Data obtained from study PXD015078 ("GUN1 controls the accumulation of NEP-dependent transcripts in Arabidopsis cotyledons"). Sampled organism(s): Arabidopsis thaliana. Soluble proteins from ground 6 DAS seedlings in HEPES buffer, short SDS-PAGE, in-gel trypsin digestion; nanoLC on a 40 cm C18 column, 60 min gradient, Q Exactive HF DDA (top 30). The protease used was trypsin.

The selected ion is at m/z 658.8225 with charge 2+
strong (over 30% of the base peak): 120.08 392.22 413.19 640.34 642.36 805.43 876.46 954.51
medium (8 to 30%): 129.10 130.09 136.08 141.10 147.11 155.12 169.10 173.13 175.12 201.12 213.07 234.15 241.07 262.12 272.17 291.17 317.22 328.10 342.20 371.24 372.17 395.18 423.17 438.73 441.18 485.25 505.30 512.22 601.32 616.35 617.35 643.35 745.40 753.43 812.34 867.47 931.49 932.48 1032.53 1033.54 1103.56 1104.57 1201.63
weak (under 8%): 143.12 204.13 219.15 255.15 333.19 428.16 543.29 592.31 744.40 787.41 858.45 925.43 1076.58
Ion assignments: 147.11 [y1 +K], 234.15 [y2 +S], 291.17 [y3 +G], 392.22 [y4 +T], 505.30 [y5 +L], 642.36 [y6 +H], 805.43 [y7 +Y], 876.46 [y8 +A], 438.73 [y8²⁺], 1076.58 [y10 +SI], 241.07 [b2 +C(+39.99)P], 328.10 [b3 +S], 441.18 [b4 +I], 512.22 [b5 +A], 812.34 [b7 +YH], 925.43 [b8 +L], 129.10 [y1-H2O], 130.09 [y1-NH3], 787.41 [y7-H2O], 858.45 [y8-H2O], 423.17 [b4-H2O], 213.07 [a2], 413.19 [a4], 372.17 [AYH internal], 485.25 [IAYH internal], 136.08 [Imm-Y]
Candidate: C(+39.99)PSIAYHLTGSK (more likely than not)
Precursor neutral mass: 1315.630 Da